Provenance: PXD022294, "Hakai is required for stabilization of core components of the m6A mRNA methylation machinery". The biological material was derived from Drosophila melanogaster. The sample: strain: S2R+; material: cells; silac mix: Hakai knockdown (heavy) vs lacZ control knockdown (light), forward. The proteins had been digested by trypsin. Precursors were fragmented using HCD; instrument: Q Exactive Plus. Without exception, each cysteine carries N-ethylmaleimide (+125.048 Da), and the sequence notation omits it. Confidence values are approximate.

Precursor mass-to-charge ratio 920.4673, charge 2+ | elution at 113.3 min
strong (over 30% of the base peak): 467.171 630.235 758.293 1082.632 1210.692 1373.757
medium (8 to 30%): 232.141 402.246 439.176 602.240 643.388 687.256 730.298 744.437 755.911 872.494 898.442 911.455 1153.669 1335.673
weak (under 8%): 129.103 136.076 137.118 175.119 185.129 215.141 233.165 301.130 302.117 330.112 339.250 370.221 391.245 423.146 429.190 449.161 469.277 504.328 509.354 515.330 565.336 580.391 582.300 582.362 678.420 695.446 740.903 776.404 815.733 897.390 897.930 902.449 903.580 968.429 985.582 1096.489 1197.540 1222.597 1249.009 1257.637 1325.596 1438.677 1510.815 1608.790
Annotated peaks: {"175.119": "y1", "232.141": "y2", "402.246": "y4", "515.330": "y5", "643.388": "y7", "744.437": "y8", "872.494": "y9", "985.582": "y10", "1082.632": "y11", "1153.669": "y12", "1210.692": "y13", "1373.757": "y14", "1510.815": "y15", "755.911": "y15^2+", "330.112": "b2", "467.171": "b3", "630.235": "b4", "687.256": "b5", "758.293": "b6", "968.429": "b8", "1096.489": "b9", "1197.540": "b10", "1325.596": "b12", "1438.677": "b13", "1608.790": "b15", "449.161": "b3-H2O", "302.117": "a2", "439.176": "a3", "602.240": "a4", "730.298": "a6", "911.455": "precursor-H2O^2+", "185.129": "int(AL)", "301.130": "int(HY)", "429.190": "int(HYGA)", "136.076": "imm(Y)"}
Possible sequences: {"CTHYGAPLQTGALGLGR": "99%"}
Modified residues: only the fixed ones
Formula: C80H126N24O24S
Residues the ladder does not order: C1-T2, G11-A12, G14-L15